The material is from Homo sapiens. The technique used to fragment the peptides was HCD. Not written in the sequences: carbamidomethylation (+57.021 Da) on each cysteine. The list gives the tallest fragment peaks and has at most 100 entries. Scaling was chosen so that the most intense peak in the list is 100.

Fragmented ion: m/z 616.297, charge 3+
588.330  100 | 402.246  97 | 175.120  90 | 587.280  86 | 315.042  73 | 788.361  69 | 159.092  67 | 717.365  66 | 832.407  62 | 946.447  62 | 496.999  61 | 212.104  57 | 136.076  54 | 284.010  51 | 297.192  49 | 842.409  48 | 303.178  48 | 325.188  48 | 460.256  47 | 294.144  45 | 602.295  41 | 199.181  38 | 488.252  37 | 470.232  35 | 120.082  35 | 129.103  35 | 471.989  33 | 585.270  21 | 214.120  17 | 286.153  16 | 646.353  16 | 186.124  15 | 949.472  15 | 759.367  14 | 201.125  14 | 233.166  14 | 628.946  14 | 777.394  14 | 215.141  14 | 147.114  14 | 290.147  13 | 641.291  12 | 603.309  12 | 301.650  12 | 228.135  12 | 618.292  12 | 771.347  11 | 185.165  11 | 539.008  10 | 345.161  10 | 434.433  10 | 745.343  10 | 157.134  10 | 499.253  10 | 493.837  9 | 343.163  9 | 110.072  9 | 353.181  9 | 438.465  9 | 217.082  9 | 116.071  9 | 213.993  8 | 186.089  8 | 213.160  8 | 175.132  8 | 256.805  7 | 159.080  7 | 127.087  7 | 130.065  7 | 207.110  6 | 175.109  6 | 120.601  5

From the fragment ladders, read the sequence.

For precursor m/z 616.297 and charge 3+: neutral mass 1845.869 Da.

y series, C-terminal end first, starting from the mass of water plus a proton (19.018):
y1 175.120: +156.102 = R
y2 303.178: +128.058 = Q
y3 402.246: +99.068 = V
y4 588.330: +186.084 = W
y5 717.365: +129.035 = E
y6 832.407: +115.042 = D
y7 946.447: +114.040 = N
Gap between the last y ion and the whole peptide (MH+): 900.43 = a gap of unknown composition

Take a proton (1.007) as the start and read the b series from the N-terminus:
b? 212.104: +211.097 = tentatively N + P, order unknown
b? 325.188: +113.084 = L/I
b? 488.252: +163.064 = Y
b? 602.295: +114.043 = N
b? 788.361: +186.066 = tentatively W, or A + D, or E + G, order unknown

Joining the ladders at b 788.361 and y 946.447: 113.08 = L/I

Reading, N- to C-terminus: (211.097 Da)LYN(186.066 Da)LNDEWVQR (unresolved stretches are given as masses). Any L could be I.

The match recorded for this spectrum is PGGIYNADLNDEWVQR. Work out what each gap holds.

211.097: PGG, 211.096 by calculation
186.066: AD, 186.064 by calculation
Total: 1845.865 Da calculated, 1845.869 Da from the precursor.

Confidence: 99%
Labelled peaks:
- y1+, 175.12
- y2+, 303.18
- y3+, 402.25
- y4+, 588.33
- y5+, 717.37
- y6+, 832.41
- y7+, 946.45
- b3+, 212.10
- b4+, 325.19
- b5+, 488.25
- b6+, 602.30
- b8+, 788.36
- y2-NH3+, 286.15
- b6-NH3+, 585.27
- a2+, 127.09
- a4+, 297.19
- a5+, 460.26
- internal-NA, 186.09
- internal-LN, 228.14
- internal-DLN, 343.16
- Y immonium, 136.08
- W immonium, 159.09